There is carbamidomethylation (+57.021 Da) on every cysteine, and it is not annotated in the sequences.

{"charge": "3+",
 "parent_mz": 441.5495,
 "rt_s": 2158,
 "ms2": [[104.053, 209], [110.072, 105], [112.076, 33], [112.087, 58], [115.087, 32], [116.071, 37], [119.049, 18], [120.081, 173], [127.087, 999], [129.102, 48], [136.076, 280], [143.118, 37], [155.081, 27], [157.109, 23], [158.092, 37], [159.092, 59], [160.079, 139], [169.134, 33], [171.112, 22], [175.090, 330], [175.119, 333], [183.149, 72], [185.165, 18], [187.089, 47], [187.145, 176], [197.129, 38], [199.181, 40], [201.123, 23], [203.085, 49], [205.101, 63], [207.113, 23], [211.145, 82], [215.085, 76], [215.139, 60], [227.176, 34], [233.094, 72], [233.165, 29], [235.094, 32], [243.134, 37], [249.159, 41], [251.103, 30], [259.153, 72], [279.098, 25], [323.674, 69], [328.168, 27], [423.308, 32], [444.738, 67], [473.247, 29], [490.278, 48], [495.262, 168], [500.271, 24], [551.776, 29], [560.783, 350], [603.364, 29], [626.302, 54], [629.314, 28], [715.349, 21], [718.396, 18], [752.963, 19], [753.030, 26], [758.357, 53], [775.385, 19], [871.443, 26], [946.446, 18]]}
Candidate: AMMTLEEWRR, 99%
Molecular formula: C56H91N17O16S2; Calculated mass: 1321.6271 Da; Bond coverage: 8 of 9; Observed mass: 1321.627 Da; Order not shown by the fragments: W8-R9
Labelled peaks: 104.053 is immonium M | 112.087 is immonium R-NH3 | 157.109 is y1-H2O | 158.092 is y1-NH3 | 159.092 is immonium W | 175.090 is a2 | 175.119 is y1 | 203.085 is b2 | 259.153 is y3 2+ | 323.674 is y4 2+ | 444.738 is y6 2+ | 495.262 is y7 2+ | 500.271 is y3-NH3 | 551.776 is y8-H2O 2+ | 560.783 is y8 2+ | 626.302 is y9 2+ | 629.314 is y4-NH3 | 758.357 is y5-NH3 | 775.385 is y5 | 871.443 is y6-NH3

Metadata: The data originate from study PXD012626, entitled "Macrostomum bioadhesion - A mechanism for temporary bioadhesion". The sample analysed here came from Macrostomum lignano. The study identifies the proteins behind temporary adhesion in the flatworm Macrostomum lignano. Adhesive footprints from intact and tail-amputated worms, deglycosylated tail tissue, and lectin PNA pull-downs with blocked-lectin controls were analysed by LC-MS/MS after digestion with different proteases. Sample conditions: strain: DV1. Proteolytic enzyme: trypsin. Fragmentation by HCD; spectra measured on Q Exactive.